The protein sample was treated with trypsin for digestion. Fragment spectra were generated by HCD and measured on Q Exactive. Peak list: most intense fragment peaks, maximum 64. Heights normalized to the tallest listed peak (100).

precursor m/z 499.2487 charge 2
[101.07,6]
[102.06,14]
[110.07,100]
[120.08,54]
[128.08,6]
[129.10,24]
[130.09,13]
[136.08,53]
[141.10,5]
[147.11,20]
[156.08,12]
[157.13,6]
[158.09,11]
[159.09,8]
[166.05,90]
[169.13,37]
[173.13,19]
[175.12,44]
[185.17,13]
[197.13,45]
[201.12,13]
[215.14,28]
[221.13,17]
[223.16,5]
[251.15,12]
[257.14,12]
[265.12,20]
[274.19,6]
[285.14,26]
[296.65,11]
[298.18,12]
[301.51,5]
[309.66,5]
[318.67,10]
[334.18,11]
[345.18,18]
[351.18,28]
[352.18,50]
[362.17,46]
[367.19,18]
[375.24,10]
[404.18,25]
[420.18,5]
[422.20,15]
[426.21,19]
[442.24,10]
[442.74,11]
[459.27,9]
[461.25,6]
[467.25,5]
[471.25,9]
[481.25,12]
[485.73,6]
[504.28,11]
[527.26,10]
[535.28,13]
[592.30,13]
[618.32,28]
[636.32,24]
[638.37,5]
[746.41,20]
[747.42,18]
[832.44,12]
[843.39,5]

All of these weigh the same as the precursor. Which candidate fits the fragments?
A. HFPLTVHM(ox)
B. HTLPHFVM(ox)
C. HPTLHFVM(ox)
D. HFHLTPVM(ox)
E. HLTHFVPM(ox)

Result: D, HFHLTPVM(ox).

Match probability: 99%
Identified fragments: y1 = 166.05, y2 = 265.12, y3 = 362.17, b2 = 285.14, b3 = 422.20, b4 = 535.28, b5 = 636.32, b5++ = 318.67, b6++ = 367.19, b7 = 832.44, y1-CH4SO = 102.06, y2-CH4SO = 201.12, y3-CH4SO = 298.18, b3-H2O = 404.18, b5-H2O = 618.32, b5-H2O++ = 309.66, a2 = 257.14, parent-CH4SO++ = 467.25, internal PV-CO = 169.13, internal PV = 197.13, internal LT = 215.14, internal HL-CO = 223.16, internal HL = 251.15, Imm-H = 110.07, Imm-F = 120.08